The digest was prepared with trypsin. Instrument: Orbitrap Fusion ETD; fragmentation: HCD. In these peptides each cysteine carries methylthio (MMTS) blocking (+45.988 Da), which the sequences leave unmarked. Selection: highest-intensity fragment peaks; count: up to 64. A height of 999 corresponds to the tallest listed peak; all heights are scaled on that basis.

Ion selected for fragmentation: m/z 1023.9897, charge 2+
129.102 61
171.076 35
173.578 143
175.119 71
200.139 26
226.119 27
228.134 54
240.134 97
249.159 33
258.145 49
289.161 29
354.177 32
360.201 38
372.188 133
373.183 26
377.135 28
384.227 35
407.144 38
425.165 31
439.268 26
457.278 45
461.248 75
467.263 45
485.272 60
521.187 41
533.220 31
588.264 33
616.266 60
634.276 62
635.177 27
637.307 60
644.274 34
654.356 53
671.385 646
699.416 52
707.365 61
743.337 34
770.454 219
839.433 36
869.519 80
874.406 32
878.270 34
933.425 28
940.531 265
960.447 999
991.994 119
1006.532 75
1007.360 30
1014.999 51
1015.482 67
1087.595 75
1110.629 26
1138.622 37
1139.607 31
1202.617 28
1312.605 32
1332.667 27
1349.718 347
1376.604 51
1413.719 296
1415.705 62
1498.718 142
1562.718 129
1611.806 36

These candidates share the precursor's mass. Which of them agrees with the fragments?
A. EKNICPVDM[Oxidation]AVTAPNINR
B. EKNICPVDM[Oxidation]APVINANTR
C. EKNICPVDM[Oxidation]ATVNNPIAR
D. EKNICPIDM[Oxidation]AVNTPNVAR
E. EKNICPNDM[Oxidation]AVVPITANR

E; EKNICPNDM[Oxidation]AVVPITANR. Tally of matched b and y ions: 9 for A, 9 for B, 8 for C, 8 for D and 17 for E.

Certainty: confident, 99%
Ion assignments: 175.119 is y1; 289.161 is y2; 360.201 is y3; 461.248 is y4; 671.385 is y6; 770.454 is y7; 869.519 is y8; 1087.595 is y10; 1202.617 is y11; 1413.719 is y13; 707.365 is y13 2+; 1562.718 is y14; 258.145 is b2; 372.188 is b3; 485.272 is b4; 634.276 is b5; 1376.604 is b12; 654.356 is y6-NH3; 1138.622 is y11-CH4SO; 1349.718 is y13-CH4SO; 1498.718 is y14-CH4SO; 1611.806 is y15-CH4SO; 240.134 is b2-H2O; 354.177 is b3-H2O; 467.263 is b4-H2O; 616.266 is b5-H2O; 1312.605 is b12-CH4SO; 457.278 is a4; 991.994 is parent-CH4SO 2+; 1015.482 is parent-NH3 2+; 200.139 is internal-NI-CO; 228.134 is internal-NI; 644.274 is internal-PNDM[Oxidation]AV